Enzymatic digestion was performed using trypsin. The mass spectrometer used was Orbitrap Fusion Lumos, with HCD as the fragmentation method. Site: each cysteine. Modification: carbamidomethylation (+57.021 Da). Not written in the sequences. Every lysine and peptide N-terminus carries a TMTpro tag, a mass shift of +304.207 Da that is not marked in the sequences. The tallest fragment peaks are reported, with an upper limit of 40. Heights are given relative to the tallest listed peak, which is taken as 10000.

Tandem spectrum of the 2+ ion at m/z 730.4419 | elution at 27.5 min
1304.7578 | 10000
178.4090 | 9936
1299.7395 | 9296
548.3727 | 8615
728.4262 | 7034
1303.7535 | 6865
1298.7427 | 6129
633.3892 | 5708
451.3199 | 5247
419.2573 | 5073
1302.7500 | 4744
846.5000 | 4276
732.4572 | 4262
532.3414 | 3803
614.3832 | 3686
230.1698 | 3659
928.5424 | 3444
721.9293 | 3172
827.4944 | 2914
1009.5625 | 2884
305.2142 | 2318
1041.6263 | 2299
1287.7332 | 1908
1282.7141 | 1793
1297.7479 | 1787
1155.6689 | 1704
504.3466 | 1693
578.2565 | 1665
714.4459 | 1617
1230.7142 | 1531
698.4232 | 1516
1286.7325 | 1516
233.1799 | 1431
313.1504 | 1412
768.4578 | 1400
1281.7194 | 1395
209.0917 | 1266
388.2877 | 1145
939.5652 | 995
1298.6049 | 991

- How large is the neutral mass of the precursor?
  Neutral mass = 2 × (m/z − 1.00728) = 1458.869 Da.

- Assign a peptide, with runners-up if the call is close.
  NLTVNYK
Probability correct: 99%
Close rivals: -

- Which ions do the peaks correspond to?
  728.4262: y3+
633.3892: b3+
451.3199: y1+
419.2573: b1+
846.5000: b5+
732.4572: b4+
532.3414: b2+
614.3832: y2+
928.5424: y5+
721.9293: prec-NH3++
827.4944: y4+
1009.5625: b6+
305.2142: tag ion
1041.6263: y6+
504.3466: a2+
714.4459: b4-H2O+

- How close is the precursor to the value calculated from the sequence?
  Theoretical m/z = 730.4419, thus error = +0.1 ppm.

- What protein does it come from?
  Sulfide:quinone oxidoreductase, mitochondrial (SQOR, Q9Y6N5), residues 254 to 260.